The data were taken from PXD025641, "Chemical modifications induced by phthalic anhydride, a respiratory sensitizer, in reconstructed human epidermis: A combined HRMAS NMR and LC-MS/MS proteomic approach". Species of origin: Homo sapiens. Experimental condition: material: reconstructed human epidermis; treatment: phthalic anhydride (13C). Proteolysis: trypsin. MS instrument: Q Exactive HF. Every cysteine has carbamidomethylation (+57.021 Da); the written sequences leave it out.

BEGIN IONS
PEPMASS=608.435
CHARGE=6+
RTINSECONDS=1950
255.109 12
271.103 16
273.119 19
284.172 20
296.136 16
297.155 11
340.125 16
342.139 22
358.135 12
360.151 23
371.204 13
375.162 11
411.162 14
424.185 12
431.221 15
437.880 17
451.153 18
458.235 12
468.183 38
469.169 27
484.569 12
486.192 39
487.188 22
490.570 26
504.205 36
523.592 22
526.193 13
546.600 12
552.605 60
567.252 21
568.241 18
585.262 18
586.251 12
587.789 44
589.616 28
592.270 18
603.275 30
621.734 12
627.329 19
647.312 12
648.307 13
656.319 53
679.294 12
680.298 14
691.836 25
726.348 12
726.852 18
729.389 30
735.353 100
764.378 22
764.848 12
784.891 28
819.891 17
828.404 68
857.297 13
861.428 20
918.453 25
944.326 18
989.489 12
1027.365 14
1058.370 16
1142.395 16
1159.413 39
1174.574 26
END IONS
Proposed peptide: GSSGSQVTNSEGHSEDSDTQSVSAHGQAGPHQQSHK (high, 90%)
Monoisotopic mass: 3644.5708 Da; Matched intensity: 66%; Cleavages seen: 15 of 35; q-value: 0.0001; Taxon: Homo sapiens; Stretches of unproven order: G1-Q6, T8-Q20, G26-Q27, H35-K36
Marked peaks:
255.11  int(GSQ-H2O)
271.10  b4-H2O
273.12  int(GSQ)
284.17  y2
296.14  int(SAH)
358.14  b5-H2O
360.15  int(SGSQ)
371.20  y3
411.16  int(SEGH)
431.22  y7++
437.88  y12+++
469.17  int(HSED)
486.19  b6-H2O
490.57  y14+++
504.21  b6
523.59  y15+++
552.61  y16+++
585.26  b7-H2O
586.25  b7-NH3
587.79  y11++
603.28  b7
627.33  y5
647.31  y12-H2O++
656.32  y12++
691.84  y13++
726.35  y14-H2O++
726.85  y14-H2O++ isotope
735.35  y14++
764.38  y6
784.89  y15++
819.89  y16-NH3++
828.40  y16++
861.43  y7
918.45  y8
989.49  y9
1174.57  y11